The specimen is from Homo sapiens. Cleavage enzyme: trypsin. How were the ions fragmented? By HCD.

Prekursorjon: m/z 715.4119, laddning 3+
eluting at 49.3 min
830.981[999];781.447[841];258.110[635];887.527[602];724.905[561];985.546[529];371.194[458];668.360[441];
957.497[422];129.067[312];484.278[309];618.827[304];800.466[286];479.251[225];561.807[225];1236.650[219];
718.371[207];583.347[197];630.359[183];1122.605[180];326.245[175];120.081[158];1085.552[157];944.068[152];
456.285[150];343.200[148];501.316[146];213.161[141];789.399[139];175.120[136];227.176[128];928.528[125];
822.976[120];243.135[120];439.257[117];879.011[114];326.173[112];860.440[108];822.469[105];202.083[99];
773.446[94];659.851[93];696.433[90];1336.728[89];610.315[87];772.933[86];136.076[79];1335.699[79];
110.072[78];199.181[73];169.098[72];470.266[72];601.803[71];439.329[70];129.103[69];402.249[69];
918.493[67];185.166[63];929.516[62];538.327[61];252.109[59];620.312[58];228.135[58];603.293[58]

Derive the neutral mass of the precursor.
That works out to 2143.214 Da: (m/z − 1.00728) × 3.

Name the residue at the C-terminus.
R = arginine.

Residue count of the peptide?
Length: 20 residues.

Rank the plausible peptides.
GAELLVLLVNHGQGIEVQVR
Est. probability: 99%

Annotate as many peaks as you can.
imm H (110.072), b2 (129.067), y1 (175.120), int. LV-CO (185.166), int. LL-CO (199.181), int. LV (213.161), int. LL (227.176), int. VQ (228.135), int. EL (243.135), int. NH (252.109), b3 (258.110), int. LLV (326.245), a4 (343.200), b4 (371.194), y3 (402.249), int. LLVL (439.329), a5 (456.285), int. IEVQ (470.266), b5 (484.278), y4 (501.316), y10^2+ (561.807), b6 (583.347), y11-NH3^2+ (610.315), y11^2+ (618.827), y5 (630.359), y12-NH3^2+ (659.851), y12^2+ (668.360), b7 (696.433), y13^2+ (724.905), y14-NH3^2+ (772.933), y14^2+ (781.447), y7 (800.466), b16^2+ (822.469), b16^2+ 13C (822.976), y15^2+ (830.981), y16-NH3^2+ (879.011), y16^2+ (887.527), y8 (928.528), y17^2+ (944.068), y9 (985.546), y10 (1122.605), y11 (1236.650)